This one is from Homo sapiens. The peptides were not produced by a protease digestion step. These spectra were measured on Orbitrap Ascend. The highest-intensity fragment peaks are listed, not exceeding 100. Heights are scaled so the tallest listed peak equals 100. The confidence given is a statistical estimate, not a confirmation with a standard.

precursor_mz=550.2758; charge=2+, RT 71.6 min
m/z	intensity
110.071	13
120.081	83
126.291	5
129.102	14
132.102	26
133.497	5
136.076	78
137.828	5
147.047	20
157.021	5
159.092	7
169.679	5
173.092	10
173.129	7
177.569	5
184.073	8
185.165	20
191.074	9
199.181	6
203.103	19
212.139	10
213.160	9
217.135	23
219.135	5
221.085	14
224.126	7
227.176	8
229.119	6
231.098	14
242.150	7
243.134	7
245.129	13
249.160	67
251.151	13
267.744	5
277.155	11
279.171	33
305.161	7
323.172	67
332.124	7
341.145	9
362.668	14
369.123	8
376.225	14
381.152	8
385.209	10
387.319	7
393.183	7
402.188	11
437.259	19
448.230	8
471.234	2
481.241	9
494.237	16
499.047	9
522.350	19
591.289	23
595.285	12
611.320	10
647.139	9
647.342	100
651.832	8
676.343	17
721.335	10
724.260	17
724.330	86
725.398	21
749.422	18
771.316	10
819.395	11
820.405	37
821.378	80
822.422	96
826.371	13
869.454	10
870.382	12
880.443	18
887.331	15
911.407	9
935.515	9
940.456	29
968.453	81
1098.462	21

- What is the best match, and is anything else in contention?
  TEIHNEPFL (99%)

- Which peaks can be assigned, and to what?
  110.07: immonium H | 120.08: immonium F | 132.10: y1 | 203.10: a2 | 231.10: b2 | 279.17: y2 | 341.15: NEP internal | 362.67: b6^2 | 376.23: y3 | 381.15: HNE internal | 402.19: b7-H2O^2 | 481.24: b4 | 494.24: EIHN internal | 595.29: b5 | 724.33: b6 | 821.38: b7 | 869.45: y7 | 940.46: a8 | 968.45: b8